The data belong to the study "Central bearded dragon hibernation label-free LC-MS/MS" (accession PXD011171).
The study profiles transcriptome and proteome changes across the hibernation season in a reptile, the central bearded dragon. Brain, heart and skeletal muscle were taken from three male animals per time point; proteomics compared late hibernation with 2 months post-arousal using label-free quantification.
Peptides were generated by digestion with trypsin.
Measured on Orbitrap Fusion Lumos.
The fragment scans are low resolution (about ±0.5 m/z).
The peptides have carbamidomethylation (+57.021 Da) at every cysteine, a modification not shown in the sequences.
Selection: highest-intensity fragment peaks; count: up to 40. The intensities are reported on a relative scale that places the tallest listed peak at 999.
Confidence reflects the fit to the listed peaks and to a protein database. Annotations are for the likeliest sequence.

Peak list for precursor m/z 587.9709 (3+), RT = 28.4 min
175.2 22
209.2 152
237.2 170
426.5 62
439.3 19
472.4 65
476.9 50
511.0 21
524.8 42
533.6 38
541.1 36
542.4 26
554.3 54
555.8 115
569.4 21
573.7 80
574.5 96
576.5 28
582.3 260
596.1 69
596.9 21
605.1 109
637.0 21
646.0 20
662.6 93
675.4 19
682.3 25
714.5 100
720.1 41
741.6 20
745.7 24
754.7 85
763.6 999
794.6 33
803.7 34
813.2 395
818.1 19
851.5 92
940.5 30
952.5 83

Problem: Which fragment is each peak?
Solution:
175.2  y(1) +R
472.4  y(4) +PSL
714.5  y(6) +KN
851.5  y(7) +H
426.5  y(7) 2+
952.5  y(8) +T
476.9  y(8) 2+
541.1  y(9) 2+ +K
605.1  y(10) 2+ +Q
662.6  y(11) 2+ +D
720.1  y(12) 2+ +D
763.6  y(13) 2+ +S
813.2  y(14) 2+ +V
237.2  b(2) +HV
439.3  b(4) +SD
554.3  b(5) +D
682.3  b(6) +Q
524.8  b(9) 2+ +KTH
794.6  b(14) 2+
569.4  y(5)-NH3
754.7  y(13)-H2O 2+
637.0  b(11)-H2O 2+
209.2  a(2)
582.3  precursor-H2O 3+

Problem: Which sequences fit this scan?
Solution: HVSDDQKTHKNPSLR (99%)

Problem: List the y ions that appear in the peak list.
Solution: y1, y4, y6, y7, y8, y9, y10, y11, y12, y13 and y14.

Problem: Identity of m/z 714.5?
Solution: The ion y(6) accounts for m/z 714.5: the last 6 residues (KNPSLR), charge 1+.